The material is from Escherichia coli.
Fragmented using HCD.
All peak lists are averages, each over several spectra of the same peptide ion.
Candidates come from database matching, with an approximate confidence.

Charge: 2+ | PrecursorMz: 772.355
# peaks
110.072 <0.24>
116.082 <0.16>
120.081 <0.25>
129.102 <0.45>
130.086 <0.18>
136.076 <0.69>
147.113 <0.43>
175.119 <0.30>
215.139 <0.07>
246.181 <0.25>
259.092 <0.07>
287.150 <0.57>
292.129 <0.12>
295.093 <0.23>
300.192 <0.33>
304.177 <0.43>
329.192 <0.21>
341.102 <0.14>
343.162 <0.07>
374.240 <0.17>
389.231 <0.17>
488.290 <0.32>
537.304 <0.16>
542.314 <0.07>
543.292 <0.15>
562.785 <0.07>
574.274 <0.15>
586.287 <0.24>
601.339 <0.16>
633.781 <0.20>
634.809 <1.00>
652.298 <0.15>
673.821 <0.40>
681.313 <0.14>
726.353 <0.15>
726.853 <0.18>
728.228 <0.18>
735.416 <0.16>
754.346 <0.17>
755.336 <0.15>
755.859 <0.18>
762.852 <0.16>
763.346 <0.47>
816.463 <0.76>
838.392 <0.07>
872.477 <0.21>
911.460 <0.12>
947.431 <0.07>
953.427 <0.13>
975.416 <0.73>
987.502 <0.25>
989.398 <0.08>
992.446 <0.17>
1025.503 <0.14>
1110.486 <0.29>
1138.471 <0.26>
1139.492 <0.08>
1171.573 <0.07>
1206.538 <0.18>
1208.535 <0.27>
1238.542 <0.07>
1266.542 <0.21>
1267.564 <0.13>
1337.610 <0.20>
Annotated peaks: 147.113: y1+; 246.181: y2+; 374.240: y3+; 537.304: y4+; 838.392: y7+; 953.427: y8+; 304.177: b2+; 129.102: y1-H2O+; 130.086: y1-NH3+; 287.150: b2-NH3+; 989.398: b9-H2O+; 763.346: parent-H2O++; 120.081: imm. F; 136.076: imm. Y
Candidate peptides:
1. FRP(diox)GTDEGDYQVK | 99%
Modifications: dioxidation on P3; Elemental formula: C66H98N18O25; Monoisotopic mass: 1542.6951 Da